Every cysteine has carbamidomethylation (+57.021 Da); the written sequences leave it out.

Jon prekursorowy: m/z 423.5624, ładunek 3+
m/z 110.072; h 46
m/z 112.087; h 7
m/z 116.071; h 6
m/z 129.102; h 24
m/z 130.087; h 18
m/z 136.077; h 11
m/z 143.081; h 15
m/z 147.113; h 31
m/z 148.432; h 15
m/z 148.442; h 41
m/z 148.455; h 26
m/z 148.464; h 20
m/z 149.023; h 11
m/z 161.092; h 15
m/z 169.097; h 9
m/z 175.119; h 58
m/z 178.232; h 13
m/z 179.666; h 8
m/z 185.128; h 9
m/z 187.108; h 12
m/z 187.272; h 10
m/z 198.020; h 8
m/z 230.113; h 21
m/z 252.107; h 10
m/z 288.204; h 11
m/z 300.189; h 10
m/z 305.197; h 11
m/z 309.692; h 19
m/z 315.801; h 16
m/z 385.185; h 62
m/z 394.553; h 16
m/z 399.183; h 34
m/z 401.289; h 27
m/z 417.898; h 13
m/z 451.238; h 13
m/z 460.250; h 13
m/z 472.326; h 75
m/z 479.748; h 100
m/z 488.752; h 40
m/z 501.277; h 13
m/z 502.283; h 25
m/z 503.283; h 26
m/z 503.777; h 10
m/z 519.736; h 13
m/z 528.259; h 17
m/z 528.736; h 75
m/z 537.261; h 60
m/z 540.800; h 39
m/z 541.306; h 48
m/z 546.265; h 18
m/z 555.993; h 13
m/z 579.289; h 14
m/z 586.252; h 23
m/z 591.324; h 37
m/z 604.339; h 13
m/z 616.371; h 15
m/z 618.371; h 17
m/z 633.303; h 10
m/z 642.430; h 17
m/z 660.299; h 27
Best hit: STGREEHAILR
Estimated probability: 99%
Modified residues: none | Elemental formula: C52H89N19O18 | Monoisotopic mass: 1267.6633 Da | Error: +1.6 ppm | Explained intensity: 38%
Annotation:
m/z 110.072; h 46; assignment imm. H
m/z 112.087; h 7; assignment imm. R-NH3
m/z 116.071; h 6; assignment ?
m/z 129.102; h 24; assignment ?
m/z 130.087; h 18; assignment ?
m/z 136.077; h 11; assignment ?
m/z 143.081; h 15; assignment ?
m/z 147.113; h 31; assignment ?
m/z 148.432; h 15; assignment ?
m/z 148.442; h 41; assignment ?
m/z 148.455; h 26; assignment ?
m/z 148.464; h 20; assignment ?
m/z 149.023; h 11; assignment ?
m/z 161.092; h 15; assignment a2
m/z 169.097; h 9; assignment ?
m/z 175.119; h 58; assignment y1
m/z 178.232; h 13; assignment ?
m/z 179.666; h 8; assignment ?
m/z 185.128; h 9; assignment ?
m/z 187.108; h 12; assignment ?
m/z 187.272; h 10; assignment ?
m/z 198.020; h 8; assignment ?
m/z 230.113; h 21; assignment ?
m/z 252.107; h 10; assignment ?
m/z 288.204; h 11; assignment y2
m/z 300.189; h 10; assignment ?
m/z 305.197; h 11; assignment y5^2+
m/z 309.692; h 19; assignment ?
m/z 315.801; h 16; assignment ?
m/z 385.185; h 62; assignment b4-NH3
m/z 394.553; h 16; assignment y10^3+
m/z 399.183; h 34; assignment b7^2+
m/z 401.289; h 27; assignment y3
m/z 417.898; h 13; assignment ?
m/z 451.238; h 13; assignment ?
m/z 460.250; h 13; assignment ?
m/z 472.326; h 75; assignment y4
m/z 479.748; h 100; assignment ?
m/z 488.752; h 40; assignment ?
m/z 501.277; h 13; assignment ?
m/z 502.283; h 25; assignment ?
m/z 503.283; h 26; assignment y8-H2O^2+
m/z 503.777; h 10; assignment y8-NH3^2+
m/z 519.736; h 13; assignment ?
m/z 528.259; h 17; assignment ?
m/z 528.736; h 75; assignment ?
m/z 537.261; h 60; assignment ?
m/z 540.800; h 39; assignment y9^2+
m/z 541.306; h 48; assignment y9^2+ iso1
m/z 546.265; h 18; assignment ?
m/z 555.993; h 13; assignment ?
m/z 579.289; h 14; assignment ?
m/z 586.252; h 23; assignment ?
m/z 591.324; h 37; assignment y10^2+
m/z 604.339; h 13; assignment ?
m/z 616.371; h 15; assignment ?
m/z 618.371; h 17; assignment ?
m/z 633.303; h 10; assignment ?
m/z 642.430; h 17; assignment ?
m/z 660.299; h 27; assignment b6

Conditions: Proteins were digested with trypsin. Instrument: Orbitrap Fusion Lumos (fragmentation by HCD).